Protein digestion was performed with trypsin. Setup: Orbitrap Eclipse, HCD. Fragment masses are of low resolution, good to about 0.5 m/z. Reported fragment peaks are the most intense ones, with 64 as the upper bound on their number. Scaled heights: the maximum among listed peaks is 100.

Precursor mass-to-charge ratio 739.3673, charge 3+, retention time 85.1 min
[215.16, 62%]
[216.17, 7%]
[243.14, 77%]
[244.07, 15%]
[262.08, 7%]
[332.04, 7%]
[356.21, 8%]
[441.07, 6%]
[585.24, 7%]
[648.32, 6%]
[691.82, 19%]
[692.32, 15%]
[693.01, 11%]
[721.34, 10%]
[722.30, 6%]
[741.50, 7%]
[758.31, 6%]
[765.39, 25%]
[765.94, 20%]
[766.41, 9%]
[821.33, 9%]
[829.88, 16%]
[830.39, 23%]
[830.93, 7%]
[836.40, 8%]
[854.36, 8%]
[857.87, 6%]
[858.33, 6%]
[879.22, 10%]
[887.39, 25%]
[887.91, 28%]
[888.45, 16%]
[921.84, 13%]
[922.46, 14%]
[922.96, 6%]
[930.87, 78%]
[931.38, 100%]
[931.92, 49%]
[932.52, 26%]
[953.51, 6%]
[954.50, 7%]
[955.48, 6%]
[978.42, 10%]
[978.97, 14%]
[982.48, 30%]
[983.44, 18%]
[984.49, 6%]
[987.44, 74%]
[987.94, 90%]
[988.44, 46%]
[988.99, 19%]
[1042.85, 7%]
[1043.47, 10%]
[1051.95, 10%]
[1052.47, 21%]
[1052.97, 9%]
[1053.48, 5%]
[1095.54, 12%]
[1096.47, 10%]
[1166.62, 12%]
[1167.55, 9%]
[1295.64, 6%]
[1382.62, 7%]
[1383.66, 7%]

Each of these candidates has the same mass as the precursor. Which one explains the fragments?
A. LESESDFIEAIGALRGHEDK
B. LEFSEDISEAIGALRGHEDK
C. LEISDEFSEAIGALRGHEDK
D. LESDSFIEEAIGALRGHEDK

C; LEISDEFSEAIGALRGHEDK.

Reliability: 99%
Ions assigned: 262.08 y2; 585.24 y5; 741.50 y6; 854.36 y7; 982.48 y9; 1095.54 y10; 1166.62 y11; 1295.64 y12; 648.32 y12²⁺; 1382.62 y13; 691.82 y13²⁺; 765.39 y14²⁺; 830.39 y15²⁺; 887.91 y16²⁺; 931.38 y17²⁺; 987.94 y18²⁺; 1052.47 y19²⁺; 243.14 b2; 356.21 b3; 215.16 a2; 978.42 b18²⁺ or y18-H2O²⁺; 983.44 y9 M+1; 1096.47 y10 M+1; 1167.55 y11 M+1